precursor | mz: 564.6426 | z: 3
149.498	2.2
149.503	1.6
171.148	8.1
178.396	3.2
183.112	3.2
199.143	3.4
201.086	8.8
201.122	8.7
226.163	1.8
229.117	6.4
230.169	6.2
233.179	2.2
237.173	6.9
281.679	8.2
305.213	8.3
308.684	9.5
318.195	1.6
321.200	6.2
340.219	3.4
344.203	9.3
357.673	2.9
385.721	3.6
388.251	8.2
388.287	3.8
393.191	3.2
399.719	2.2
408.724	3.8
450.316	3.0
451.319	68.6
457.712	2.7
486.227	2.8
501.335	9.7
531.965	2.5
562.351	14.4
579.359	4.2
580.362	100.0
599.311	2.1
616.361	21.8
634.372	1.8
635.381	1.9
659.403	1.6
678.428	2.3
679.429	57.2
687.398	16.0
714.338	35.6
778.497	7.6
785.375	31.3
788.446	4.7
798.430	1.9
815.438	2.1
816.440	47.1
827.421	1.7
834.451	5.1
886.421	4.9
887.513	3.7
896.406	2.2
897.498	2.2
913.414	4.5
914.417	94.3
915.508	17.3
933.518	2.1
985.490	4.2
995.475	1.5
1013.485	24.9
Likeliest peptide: [+304.2071]-T[+79.9663]LDAEVVEK[+304.2071] (confidence 99%)
Molecular formula: C59[13C]14H125N12[15N]4O26P
Calculated mass: 1690.9040 Da
Error: +1.2 ppm
Matched intensity: 83%
Bond coverage: 8 of 8
Protein match: Negative elongation factor A (NELFA, Q9H3P2)
Peaks accounted for: 171.15: int VV-CO; 199.14: int VV; 201.09: int AE; 201.12: int LD-CO; 226.16: y1^2; 229.12: int LD; 281.68: y2-H2O^2; 305.21: whole tag; 340.22: y3^2; 451.32: y1; 486.23: b1; 501.34: b2-H3PO4; 562.35: y2-H2O; 580.36: y2; 599.31: b2; 616.36: b3-H3PO4; 679.43: y3; 687.40: b4-H3PO4; 714.34: b3; 778.50: y4; 785.38: b4; 816.44: b5-H3PO4; 886.42: a5; 896.41: b5-H2O; 914.42: b5; 915.51: b6-H3PO4; 985.49: a6; 995.48: b6-H2O; 1013.49: b6

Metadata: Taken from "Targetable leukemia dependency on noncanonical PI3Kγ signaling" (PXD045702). The sample under study is from Homo sapiens. Sample conditions: extract: phosphopeptide enrichment (Fe-NTA). Digestion was done with trypsin. Acquisition details: instrument Orbitrap Fusion Lumos, fragmentation HCD.